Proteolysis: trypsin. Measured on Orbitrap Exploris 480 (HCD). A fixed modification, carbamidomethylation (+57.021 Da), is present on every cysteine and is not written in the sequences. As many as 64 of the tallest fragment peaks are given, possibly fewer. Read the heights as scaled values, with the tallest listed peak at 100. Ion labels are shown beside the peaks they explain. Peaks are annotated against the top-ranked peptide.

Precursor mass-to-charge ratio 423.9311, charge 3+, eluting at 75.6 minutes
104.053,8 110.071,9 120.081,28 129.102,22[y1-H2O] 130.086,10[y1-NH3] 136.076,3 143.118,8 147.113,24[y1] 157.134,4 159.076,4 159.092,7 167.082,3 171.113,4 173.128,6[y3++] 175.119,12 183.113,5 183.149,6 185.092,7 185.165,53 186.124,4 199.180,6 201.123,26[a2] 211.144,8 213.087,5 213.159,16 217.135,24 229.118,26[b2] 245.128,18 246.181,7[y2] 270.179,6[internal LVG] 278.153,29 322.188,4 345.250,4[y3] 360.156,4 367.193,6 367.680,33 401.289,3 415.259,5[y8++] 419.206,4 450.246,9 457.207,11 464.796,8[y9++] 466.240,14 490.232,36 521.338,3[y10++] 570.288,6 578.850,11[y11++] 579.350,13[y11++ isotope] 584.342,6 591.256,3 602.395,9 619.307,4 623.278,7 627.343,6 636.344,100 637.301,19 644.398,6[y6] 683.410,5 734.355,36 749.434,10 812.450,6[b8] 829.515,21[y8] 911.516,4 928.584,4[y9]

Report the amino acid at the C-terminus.
K (lysine).

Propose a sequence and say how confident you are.
IDLVGKDAIVVK
Reliability: 99%

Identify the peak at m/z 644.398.
mz=644.398; ion=y6; description=the last 6 residues (DAIVVK), charge 1+

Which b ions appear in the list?
b2 and b8.

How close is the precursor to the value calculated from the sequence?
Compared with the calculated m/z (423.9307), the error amounts to +0.9 ppm.